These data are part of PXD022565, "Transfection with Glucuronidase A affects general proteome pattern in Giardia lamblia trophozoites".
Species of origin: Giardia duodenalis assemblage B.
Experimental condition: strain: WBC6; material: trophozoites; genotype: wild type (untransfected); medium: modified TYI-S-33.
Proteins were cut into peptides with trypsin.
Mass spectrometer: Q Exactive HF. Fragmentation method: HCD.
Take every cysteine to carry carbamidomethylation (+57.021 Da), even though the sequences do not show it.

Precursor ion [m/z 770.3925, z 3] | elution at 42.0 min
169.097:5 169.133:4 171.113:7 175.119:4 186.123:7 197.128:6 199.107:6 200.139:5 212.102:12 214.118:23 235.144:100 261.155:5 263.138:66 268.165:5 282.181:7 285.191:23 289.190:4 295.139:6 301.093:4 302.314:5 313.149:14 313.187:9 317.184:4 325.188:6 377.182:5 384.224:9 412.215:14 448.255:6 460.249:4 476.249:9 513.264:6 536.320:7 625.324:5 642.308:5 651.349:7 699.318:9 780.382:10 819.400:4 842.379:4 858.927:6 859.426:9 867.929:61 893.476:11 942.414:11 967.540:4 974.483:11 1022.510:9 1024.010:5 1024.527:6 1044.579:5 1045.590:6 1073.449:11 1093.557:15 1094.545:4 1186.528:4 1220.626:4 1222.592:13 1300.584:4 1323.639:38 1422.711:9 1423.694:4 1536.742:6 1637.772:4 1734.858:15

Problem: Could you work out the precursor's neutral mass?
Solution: Evaluating 3 × (m/z − 1.00728) gives 2308.156 Da.

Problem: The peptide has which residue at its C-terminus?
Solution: Residue: lysine (K).

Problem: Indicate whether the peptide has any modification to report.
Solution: None.

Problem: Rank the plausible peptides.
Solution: VYVGGVPTNVTEAEIEDNFKK
Assignment confidence: almost certain, 99%

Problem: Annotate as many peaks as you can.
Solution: y4 = 536.320; y5 = 651.349; y6 = 780.382; y7 = 893.476; y8 = 1022.510; y9 = 1093.557; y10 = 1222.592; y11 = 1323.639; y12 = 1422.711; y13 = 1536.742; y14 = 1637.772; y14(2+) = 819.400; y15 = 1734.858; y15(2+) = 867.929; y18(2+) = 974.483; y19(2+) = 1024.010; b2 = 263.138; b5 = 476.249; y15-H2O(2+) = 858.927; y15-NH3(2+) = 859.426; a2 = 235.144; a5 = 448.255; int. VP-CO = 169.133; int. PT-CO = 171.113; int. NV-CO = 186.123; int. VP = 197.128; int. PT = 199.107; int. NV = 214.118; int. PTN-H2O = 295.139; int. PTN = 313.149; int. VGGV = 313.187; int. YVGG = 377.182; int. VPTN = 412.215; int. PTNVT = 513.264; int. PTNVTE = 642.308